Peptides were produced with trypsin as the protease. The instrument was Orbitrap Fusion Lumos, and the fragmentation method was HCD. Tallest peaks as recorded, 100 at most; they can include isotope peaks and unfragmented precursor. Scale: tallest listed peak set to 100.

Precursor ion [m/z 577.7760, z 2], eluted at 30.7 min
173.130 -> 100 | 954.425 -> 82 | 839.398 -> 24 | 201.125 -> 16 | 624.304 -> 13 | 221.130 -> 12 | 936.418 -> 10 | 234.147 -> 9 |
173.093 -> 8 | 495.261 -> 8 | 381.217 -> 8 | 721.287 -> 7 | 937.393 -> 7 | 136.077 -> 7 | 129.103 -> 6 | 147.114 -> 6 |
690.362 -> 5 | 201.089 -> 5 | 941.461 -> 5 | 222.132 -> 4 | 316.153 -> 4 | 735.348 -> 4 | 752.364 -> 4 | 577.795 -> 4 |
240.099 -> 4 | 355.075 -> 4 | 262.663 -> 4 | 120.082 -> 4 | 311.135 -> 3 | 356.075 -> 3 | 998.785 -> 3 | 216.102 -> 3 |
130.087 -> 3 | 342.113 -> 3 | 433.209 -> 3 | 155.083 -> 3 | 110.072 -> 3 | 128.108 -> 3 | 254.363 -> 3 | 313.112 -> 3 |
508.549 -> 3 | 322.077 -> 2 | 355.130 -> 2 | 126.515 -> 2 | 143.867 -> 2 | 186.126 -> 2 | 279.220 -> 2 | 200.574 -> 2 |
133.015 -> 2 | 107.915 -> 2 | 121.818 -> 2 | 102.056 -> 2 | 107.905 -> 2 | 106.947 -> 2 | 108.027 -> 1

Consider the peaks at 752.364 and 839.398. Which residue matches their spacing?
gap=87.034; residue=serine (S); residue mass=87.032

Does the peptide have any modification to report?
No.

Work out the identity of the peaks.
102.056: imm(E), 120.082: imm(F), 129.103: y1-H2O, 130.087: y1-NH3, 147.114: y1, 173.130: a2, 201.125: b2, 216.102: int(SQ), 234.147: y2, 316.153: b3, 381.217: y3, 495.261: y4, 624.304: y5, 752.364: y6, 839.398: y7, 936.418: y8-H2O, 937.393: y8-NH3, 954.425: y8

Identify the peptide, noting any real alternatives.
SIDSQENFSK (confidence 99%)

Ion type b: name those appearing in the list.
b2 and b3.